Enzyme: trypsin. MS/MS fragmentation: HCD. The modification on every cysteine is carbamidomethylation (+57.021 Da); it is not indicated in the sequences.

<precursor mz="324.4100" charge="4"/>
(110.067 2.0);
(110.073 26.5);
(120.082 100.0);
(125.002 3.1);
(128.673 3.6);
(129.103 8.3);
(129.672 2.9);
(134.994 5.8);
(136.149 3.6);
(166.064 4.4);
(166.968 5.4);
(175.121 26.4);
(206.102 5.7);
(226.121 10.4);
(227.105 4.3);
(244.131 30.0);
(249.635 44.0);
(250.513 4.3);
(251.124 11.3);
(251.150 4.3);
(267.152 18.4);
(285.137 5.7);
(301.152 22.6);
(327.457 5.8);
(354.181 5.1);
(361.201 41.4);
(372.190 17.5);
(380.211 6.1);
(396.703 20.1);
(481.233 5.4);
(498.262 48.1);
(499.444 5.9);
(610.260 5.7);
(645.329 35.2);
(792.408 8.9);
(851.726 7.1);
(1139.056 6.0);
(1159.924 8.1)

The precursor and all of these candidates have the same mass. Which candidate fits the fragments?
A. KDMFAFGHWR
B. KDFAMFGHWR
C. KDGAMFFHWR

KDGAMFFHWR, choice C. b and y ions with a match: 5 for A, 5 for B and 10 for C.

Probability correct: 90%
Interpreted peaks: [(120.082, "Imm-F"), (498.262, "y_3"), (249.635, "y_3 2+"), (361.201, "y_2"), (645.329, "y_4"), (244.131, "b_2"), (110.073, "Imm-H"), (175.121, "y_1"), (301.152, "b_3"), (396.703, "y_5 2+"), (372.190, "b_4"), (226.121, "b_2-H2O"), (792.408, "y_5"), (285.137, "internal FH"), (481.233, "y_3-NH3"), (354.181, "b_4-H2O"), (227.105, "b_2-NH3")]